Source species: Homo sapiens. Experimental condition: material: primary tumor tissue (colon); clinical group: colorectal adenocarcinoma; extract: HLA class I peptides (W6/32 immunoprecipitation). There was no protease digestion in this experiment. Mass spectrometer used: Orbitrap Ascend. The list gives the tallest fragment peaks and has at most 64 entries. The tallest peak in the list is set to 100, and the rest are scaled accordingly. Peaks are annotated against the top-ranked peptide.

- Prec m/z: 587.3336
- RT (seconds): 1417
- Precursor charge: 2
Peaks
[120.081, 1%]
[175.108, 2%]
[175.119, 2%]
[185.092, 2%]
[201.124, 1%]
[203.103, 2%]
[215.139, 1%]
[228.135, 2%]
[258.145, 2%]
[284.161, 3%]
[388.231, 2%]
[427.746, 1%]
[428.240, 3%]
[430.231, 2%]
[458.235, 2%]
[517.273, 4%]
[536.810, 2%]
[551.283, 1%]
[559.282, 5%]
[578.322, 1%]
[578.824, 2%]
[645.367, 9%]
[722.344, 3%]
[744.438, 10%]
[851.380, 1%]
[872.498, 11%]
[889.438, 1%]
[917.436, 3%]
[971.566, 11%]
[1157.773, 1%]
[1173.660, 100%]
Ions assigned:
* 175.119 = y1
* 388.231 = y3
* 517.273 = y4
* 645.367 = y5
* 744.438 = y6
* 872.498 = y7
* 971.566 = y8
* 536.810 = y9++
* 203.103 = b2
* 430.231 = b4
* 427.746 = y7-H2O++
* 428.240 = y7-NH3++
* 185.092 = b2-H2O
* 284.161 = b3-H2O
* 175.108 = a2
* 578.824 = precursor-NH3++
* 1173.660 = precursor
Proposed peptide: TTVQVKEVNR
Chance of being right: 99%
Next best: none found
Modifications: none; Chemical formula: C49H88N16O17; Precursor mass error: +1.1 ppm; Explained intensity: 86%; From protein: LIM domain kinase 2 (LIMK2, P53671); Taxon: Homo sapiens; Residues whose order the peaks leave open: V8-N9